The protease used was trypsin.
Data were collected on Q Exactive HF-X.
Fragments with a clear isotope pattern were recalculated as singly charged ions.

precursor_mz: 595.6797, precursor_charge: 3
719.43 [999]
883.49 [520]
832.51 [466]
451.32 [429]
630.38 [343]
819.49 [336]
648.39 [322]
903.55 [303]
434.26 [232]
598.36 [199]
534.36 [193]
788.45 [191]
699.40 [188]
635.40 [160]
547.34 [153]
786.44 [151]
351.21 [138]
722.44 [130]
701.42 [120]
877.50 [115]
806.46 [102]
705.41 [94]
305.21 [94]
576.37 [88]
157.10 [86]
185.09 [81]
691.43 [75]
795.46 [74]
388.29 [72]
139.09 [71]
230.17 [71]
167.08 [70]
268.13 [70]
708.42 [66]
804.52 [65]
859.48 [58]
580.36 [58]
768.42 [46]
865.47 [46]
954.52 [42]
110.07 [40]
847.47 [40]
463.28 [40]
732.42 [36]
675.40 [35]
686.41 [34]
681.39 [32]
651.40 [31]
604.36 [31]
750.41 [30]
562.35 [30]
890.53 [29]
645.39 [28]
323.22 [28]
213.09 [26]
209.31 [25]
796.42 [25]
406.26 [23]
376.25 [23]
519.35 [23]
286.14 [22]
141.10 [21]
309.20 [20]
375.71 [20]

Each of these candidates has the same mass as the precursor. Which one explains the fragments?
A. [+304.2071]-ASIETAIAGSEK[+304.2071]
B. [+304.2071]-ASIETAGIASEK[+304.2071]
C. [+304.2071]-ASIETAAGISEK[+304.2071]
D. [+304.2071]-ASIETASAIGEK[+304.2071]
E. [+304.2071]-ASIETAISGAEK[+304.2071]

Candidate E.

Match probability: 0.99
Fragment annotation: 305.21 (tag ion) | 376.25 (b1) | 451.32 (y1) | 463.28 (b2) | 562.35 (y2-H2O) | 576.37 (b3) | 580.36 (y2) | 651.40 (y3) | 705.41 (b4) | 708.42 (y4) | 788.45 (b5-H2O) | 795.46 (y5) | 806.46 (b5) | 859.48 (b6-H2O) | 877.50 (b6) | 890.53 (y6-H2O)